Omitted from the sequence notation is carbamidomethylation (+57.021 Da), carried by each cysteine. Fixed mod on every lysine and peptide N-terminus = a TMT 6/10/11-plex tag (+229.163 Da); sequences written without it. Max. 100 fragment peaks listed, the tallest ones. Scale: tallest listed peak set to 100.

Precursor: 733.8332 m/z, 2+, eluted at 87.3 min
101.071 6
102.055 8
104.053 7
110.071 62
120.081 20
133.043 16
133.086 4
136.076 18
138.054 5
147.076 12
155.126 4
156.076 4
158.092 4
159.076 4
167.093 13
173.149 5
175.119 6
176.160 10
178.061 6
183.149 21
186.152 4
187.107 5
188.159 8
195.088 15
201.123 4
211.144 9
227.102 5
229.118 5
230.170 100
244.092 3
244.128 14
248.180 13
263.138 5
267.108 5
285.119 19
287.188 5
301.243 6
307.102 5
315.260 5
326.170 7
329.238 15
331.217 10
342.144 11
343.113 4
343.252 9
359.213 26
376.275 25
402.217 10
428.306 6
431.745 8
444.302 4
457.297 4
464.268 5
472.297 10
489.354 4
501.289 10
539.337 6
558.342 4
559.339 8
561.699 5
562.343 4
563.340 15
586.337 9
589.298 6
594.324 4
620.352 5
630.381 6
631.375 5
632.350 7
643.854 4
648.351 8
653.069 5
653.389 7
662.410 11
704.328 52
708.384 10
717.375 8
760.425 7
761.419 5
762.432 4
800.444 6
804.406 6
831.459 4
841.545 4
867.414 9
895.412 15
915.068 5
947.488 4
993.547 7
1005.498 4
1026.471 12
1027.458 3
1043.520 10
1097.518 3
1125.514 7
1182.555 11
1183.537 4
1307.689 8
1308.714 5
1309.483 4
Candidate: GDVFSCMVGHE (secure)
Modifications: only the fixed ones; Share of listed intensity explained: 34%; Backbone bonds with an ion: 8 of 10; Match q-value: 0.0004; Precursor neutral mass: 1465.652 Da; Cleavage: one end was not made by the enzyme
Annotated peaks: 102.055 -> imm. E, 104.053 -> imm. M, 110.071 -> imm. H, 120.081 -> imm. F, 133.043 -> imm. C(cam), 230.170 -> whole tag, 267.108 -> y2-18, 285.119 -> y2, 287.188 -> b1, 342.144 -> y3, 402.217 -> b2, 501.289 -> b3, 648.351 -> b4, 717.375 -> b5-18, 895.412 -> b6, 1026.471 -> b7, 1125.514 -> b8, 1182.555 -> b9

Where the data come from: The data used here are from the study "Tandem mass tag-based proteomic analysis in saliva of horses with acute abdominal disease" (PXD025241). Origin (species): Equus caballus. Experimental condition: material: saliva; mixed conditions: acute abdominal disease and healthy horses with pooled internal standard. Proteins were cut into peptides with trypsin. The mass spectrometer was Q Exactive Plus.